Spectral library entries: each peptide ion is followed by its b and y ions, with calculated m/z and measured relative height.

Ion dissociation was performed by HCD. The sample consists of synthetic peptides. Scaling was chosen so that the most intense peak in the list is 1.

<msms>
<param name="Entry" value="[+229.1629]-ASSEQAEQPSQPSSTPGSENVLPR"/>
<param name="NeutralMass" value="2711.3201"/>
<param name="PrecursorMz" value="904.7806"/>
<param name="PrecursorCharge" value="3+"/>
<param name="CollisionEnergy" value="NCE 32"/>
<mz>175.119 272.172 301.207 385.256 388.239 475.271 484.762 598.367 604.314 670.844 727.410 732.373 803.410 814.442 826.916 871.463 932.452 968.516 1060.511 1069.564 1156.596 1243.628 1244.596 1340.680 1372.654 1468.739 1555.771 1652.824</mz>
<intensity>0.07 0.21 0.05 0.10 0.03 0.06 0.16 0.07 0.20 0.11 0.02 0.33 0.41 0.04 0.05 0.07 0.55 0.68 1.00 0.13 0.12 0.11 0.11 0.93 0.13 0.03 0.05 0.14</intensity>
<annotation>"y1" "y2" "b1" "y3" "b2" "b3" "y9 2+" "y5" "b4" "y13 2+" "y6" "b5" "b6" "y7" "y16 2+" "y8" "b7" "y9" "b8" "y10" "y11" "y12" "b10" "y13" "b11" "y14" "y15" "y16"</annotation>
</msms>

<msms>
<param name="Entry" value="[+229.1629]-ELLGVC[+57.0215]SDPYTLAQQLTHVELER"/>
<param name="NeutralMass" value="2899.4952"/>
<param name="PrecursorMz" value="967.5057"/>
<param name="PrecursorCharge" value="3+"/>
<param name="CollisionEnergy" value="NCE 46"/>
<mz>175.119 304.162 359.213 391.711 417.246 442.235 472.297 546.288 585.381 642.402 645.357 662.354 741.471 782.416 883.463 901.501 988.534 996.547 1103.560 1124.606 1252.664 1323.702</mz>
<intensity>0.31 0.05 0.73 0.02 0.15 0.02 0.69 0.14 0.46 1.00 0.13 0.03 0.44 0.09 0.10 0.09 0.03 0.05 0.31 0.03 0.02 0.03</intensity>
<annotation>"y1" "y2" "b1" "y6 2+" "y3" "y7 2+" "b2" "y4" "b3" "b4" "y5" "y11 2+" "b5" "y6" "y7" "b6" "b7" "y8" "b8" "y9" "y10" "y11"</annotation>
</msms>

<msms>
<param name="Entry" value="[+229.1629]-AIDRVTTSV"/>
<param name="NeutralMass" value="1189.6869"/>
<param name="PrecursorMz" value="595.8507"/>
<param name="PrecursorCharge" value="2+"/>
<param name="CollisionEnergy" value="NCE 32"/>
<mz>118.086 205.118 301.207 306.166 343.213 392.748 407.214 414.291 443.271 493.795 529.318 537.311 662.383 777.410 885.536 890.494</mz>
<intensity>0.09 0.56 0.35 0.18 0.47 0.09 0.03 0.22 0.25 0.35 1.00 0.77 0.94 0.16 0.04 0.25</intensity>
<annotation>"y1" "y2" "b1" "y3" "b4 2+" "b5 2+" "y4" "b2" "b6 2+" "b7 2+" "b3" "b8 2+" "y6" "y7" "b6" "y8"</annotation>
</msms>

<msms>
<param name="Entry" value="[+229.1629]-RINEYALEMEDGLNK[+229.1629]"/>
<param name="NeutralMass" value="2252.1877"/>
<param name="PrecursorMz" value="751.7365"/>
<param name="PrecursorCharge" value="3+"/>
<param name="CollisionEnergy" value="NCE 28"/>
<mz>302.205 307.203 371.724 376.276 453.256 488.774 490.319 518.271 545.316 582.792 603.403 609.838 660.424 675.358 739.879 742.441 775.451 797.393 825.903 882.445 904.494 905.504 939.467 976.541 1035.534 1164.577 1218.668 1277.661 1349.708</mz>
<intensity>0.02 0.03 0.08 0.26 0.10 0.30 0.65 0.03 0.34 0.02 0.12 1.00 0.52 0.37 0.55 0.04 0.47 0.67 0.30 0.16 0.24 0.13 0.04 0.09 0.16 0.06 0.12 0.03 0.02</intensity>
<annotation>"y3 2+" "b3 2+" "b4 2+" "y1" "b5 2+" "b6 2+" "y2" "y7 2+" "b7 2+" "y8 2+" "y3" "b8 2+" "y4" "b9 2+" "b10 2+" "b4" "y5" "b11 2+" "b12 2+" "b13 2+" "y6" "b5" "b14 2+" "b6" "y7" "y8" "b8" "y9" "b9"</annotation>
</msms>

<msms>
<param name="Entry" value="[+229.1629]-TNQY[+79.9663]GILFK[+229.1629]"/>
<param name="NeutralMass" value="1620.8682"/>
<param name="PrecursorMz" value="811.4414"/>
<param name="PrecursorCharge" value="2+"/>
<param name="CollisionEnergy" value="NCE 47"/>
<mz>331.218 376.276 445.261 523.344 573.319 636.428 749.512 806.534 816.349 873.371 986.455 1099.539</mz>
<intensity>0.37 1.00 0.43 0.43 0.33 0.26 0.03 0.08 0.12 0.18 0.07 0.02</intensity>
<annotation>"b1" "y1" "b2" "y2" "b3" "y3" "y4" "y5" "b4" "b5" "b6" "b7"</annotation>
</msms>

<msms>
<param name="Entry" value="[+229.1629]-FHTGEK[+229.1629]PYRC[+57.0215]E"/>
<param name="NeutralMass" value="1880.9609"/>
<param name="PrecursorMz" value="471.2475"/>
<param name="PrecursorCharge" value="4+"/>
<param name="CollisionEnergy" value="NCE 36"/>
<mz>148.060 257.652 308.091 308.176 336.687 362.658 377.239 386.894 401.208 464.192 473.599 502.584 514.298 541.287 579.837 605.808 615.345 627.255 634.319 684.843 724.308 801.409</mz>
<intensity>0.03 0.39 0.09 0.16 0.12 0.14 0.85 0.08 0.12 0.06 0.05 0.03 0.51 0.43 0.09 0.20 0.02 0.15 1.00 0.51 0.83 0.04</intensity>
<annotation>"y1" "b2 2+" "y2" "b3 2+" "b4 2+" "y5 2+" "b1" "b6 3+" "b5 2+" "y3" "b8 3+" "y10 3+" "b2" "y6 2+" "b6 2+" "y7 2+" "b3" "y4" "y8 2+" "y9 2+" "y5" "b5"</annotation>
</msms>

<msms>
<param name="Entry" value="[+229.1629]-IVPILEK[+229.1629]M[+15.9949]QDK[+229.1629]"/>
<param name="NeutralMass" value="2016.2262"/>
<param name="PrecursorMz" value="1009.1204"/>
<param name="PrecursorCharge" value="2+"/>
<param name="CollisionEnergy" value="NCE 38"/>
<mz>343.254 376.276 442.323 491.303 539.375 619.361 626.426 652.460 765.544 766.397 788.463 821.486 837.997 894.586 1123.655 1251.844 1575.918</mz>
<intensity>1.00 0.41 0.85 0.03 0.03 0.06 0.01 0.10 0.06 0.01 0.05 0.01 0.01 0.06 0.01 0.03 0.05</intensity>
<annotation>"b1" "y1" "b2" "y2" "b3" "y3" "b7 2+" "b4" "b5" "y4" "y9 2+" "b10 2+" "y10 2+" "b6" "y5" "b7" "y9"</annotation>
</msms>

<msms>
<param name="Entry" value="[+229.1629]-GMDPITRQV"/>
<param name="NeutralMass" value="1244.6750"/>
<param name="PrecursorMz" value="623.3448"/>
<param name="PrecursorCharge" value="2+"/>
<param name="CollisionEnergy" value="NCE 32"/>
<mz>246.145 287.192 418.232 500.776 503.294 533.259 564.805 630.312 713.430 743.396 828.457 844.444</mz>
<intensity>0.02 0.02 0.02 0.12 0.01 1.00 0.06 0.03 0.85 0.08 0.01 0.03</intensity>
<annotation>"y2" "b1" "b2" "b7 2+" "y4" "b3" "b8 2+" "b4" "y6" "b5" "y7" "b6"</annotation>
</msms>

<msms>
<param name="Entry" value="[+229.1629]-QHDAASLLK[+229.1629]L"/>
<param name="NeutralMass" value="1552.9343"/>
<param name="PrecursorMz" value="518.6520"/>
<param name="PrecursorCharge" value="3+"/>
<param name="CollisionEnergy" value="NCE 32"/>
<mz>132.102 248.147 305.661 341.180 358.229 376.698 420.214 476.756 489.360 495.288 533.298 602.444 610.315 681.352 715.528 752.389 802.560 839.421 873.597 944.634 952.505</mz>
<intensity>0.02 0.08 0.84 1.00 0.04 0.69 0.67 0.08 0.78 0.08 0.02 0.64 0.09 0.07 0.17 0.08 0.25 0.08 0.10 0.02 0.04</intensity>
<annotation>"y1" "b2 2+" "b3 2+" "b4 2+" "b1" "b5 2+" "b6 2+" "b7 2+" "y2" "b2" "b8 2+" "y3" "b3" "b4" "y4" "b5" "y5" "b6" "y6" "y7" "b7"</annotation>
</msms>

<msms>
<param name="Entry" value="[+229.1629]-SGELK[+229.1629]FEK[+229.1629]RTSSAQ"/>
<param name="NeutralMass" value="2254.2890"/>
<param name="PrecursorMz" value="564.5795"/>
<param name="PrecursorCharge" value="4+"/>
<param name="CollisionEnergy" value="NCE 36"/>
<mz>147.076 218.114 317.202 374.224 487.308 503.266 503.796 536.331 547.323 568.317 585.017 588.364 625.363 628.031 641.851 647.039 680.068 703.747</mz>
<intensity>0.77 0.16 0.10 0.06 0.45 0.26 1.00 0.26 0.13 0.06 0.42 0.06 0.42 0.06 0.06 0.13 0.10 0.16</intensity>
<annotation>"y1" "y2" "b1" "b2" "b5 2+" "b3" "y7 2+" "b8 3+" "y10 3+" "y8 2+" "y11 3+" "b9 3+" "b7 2+" "y12 3+" "y9 2+" "y13 3+" "b12 3+" "b13 3+"</annotation>
</msms>